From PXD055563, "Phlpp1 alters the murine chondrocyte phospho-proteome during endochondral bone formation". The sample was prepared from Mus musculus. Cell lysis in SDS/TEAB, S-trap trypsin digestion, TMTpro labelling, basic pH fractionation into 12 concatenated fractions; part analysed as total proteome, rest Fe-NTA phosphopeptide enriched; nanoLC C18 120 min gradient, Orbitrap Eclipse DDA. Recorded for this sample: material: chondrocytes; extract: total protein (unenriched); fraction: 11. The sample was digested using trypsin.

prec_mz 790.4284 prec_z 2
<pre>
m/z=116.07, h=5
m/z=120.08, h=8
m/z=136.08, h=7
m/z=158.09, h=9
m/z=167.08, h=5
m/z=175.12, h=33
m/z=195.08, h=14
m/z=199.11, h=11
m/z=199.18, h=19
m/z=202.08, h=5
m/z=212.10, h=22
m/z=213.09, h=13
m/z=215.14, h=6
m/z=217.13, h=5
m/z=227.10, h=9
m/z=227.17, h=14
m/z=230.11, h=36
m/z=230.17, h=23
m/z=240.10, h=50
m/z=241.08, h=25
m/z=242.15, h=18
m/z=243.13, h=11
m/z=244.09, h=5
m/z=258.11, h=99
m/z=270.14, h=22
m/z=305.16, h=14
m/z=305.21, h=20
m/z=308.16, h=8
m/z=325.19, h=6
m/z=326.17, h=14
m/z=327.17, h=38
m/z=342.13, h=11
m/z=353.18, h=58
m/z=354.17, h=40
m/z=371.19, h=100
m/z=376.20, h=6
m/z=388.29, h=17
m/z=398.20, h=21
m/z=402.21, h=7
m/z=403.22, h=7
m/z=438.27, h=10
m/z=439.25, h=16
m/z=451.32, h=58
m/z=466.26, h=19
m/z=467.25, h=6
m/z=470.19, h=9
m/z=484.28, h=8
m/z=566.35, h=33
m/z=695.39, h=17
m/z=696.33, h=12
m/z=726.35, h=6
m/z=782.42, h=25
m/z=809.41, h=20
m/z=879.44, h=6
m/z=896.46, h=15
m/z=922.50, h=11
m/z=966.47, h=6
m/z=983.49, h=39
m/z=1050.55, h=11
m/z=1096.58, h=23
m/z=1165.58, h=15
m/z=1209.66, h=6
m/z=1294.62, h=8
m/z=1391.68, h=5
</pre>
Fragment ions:
  451.32 y1 +K(tmtpro)
  566.35 y2 +D
  695.39 y3 +E
  782.42 y4 +S
  896.46 y5 +N
  983.49 y6 +S
  1096.58 y7 +L
  1209.66 y8 +I
  258.11 b2 +QE
  371.19 b3 +L
  484.28 b4 +I
  879.44 y5-NH3
  966.47 y6-NH3
  240.10 b2-H2O
  241.08 b2-NH3
  353.18 b3-H2O
  354.17 b3-NH3
  466.26 b4-H2O
  467.25 b4-NH3
  230.11 a2
  199.18 internal LI-CO
  202.08 internal SN
  215.14 internal EL-CO
  227.17 internal LI
  243.13 internal EL
  305.21 cleaved tag
Peptide call: QELILSNSEDK(tmtpro) (confidence 0.99)
Modified residues: a TMTpro tag on K11; Precursor error: -0.2 ppm; Intensity explained: 61%; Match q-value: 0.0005; Protein: Coatomer subunit alpha (Copa, Q8CIE6); Location: 261-271; Observed mass: 1578.842 Da; Residues whose order the peaks leave open: Q1-E2